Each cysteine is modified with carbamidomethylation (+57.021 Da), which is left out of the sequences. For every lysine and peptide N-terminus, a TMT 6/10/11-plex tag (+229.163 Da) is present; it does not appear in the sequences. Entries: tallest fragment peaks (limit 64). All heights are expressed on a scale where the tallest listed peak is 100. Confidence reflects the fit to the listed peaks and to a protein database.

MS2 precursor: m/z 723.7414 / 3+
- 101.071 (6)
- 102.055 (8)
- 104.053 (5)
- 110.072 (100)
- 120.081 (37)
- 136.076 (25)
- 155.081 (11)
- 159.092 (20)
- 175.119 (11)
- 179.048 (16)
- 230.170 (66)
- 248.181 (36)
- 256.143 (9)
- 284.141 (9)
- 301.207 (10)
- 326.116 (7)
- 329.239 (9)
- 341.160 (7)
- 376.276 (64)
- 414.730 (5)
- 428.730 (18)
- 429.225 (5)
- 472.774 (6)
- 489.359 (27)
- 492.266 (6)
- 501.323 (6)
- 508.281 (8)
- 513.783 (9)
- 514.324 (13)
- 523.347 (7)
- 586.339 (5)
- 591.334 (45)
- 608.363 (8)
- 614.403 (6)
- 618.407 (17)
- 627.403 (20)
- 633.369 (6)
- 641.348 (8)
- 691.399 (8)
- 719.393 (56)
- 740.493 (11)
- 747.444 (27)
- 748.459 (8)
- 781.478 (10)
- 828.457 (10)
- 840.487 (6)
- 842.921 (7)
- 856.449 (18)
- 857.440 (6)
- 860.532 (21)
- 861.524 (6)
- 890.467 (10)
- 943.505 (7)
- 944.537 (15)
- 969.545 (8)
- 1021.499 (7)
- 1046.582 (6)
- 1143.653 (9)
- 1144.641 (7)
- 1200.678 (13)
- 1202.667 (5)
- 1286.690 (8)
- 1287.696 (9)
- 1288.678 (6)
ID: VFDQHLGPWLEELK
How sure: 99%
PTMs: only the fixed ones
Theoretical neutral mass: 2168.2036 Da
Precursor error: -0.6 ppm
Bonds covered: 11 of 13
From protein: 3 beta-hydroxysteroid dehydrogenase type 7 (HSD3B7, Q9H2F3)
Location: 41-54
Peak annotations: 376.276 y(1) +K, 489.359 y(2) +L, 618.407 y(3) +E, 747.444 y(4) +E, 860.532 y(5) +L, 1143.653 y(7) +PW, 1200.678 y(8) +G, 329.239 b(1) +V, 591.334 b(3) +FD, 719.393 b(4) +Q, 856.449 b(5) +H, 428.730 b(5)++, 969.545 b(6) +L, 513.783 b(7)++ +G, 691.399 a(4), 828.457 a(5), 155.081 internal-GP, 256.143 internal-PW-CO, 284.141 internal-PW, 341.160 internal-GPW, 101.071 imm. Q, 102.055 imm. E, 110.072 imm. H, 120.081 imm. F, 159.092 imm. W, 230.170 intact tag

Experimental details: Organism of origin: Homo sapiens. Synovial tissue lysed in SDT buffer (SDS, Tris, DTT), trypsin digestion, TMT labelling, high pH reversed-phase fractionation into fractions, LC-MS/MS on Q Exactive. Conditions of this sample: run type: fraction series; material: synovial tissue; mixed groups: rheumatoid arthritis pools and osteoarthritis pools; extract: high pH reversed-phase peptide fraction. Digestion of the proteins employed trypsin. Mass spectrometer: Q Exactive. Fragmentation method: HCD.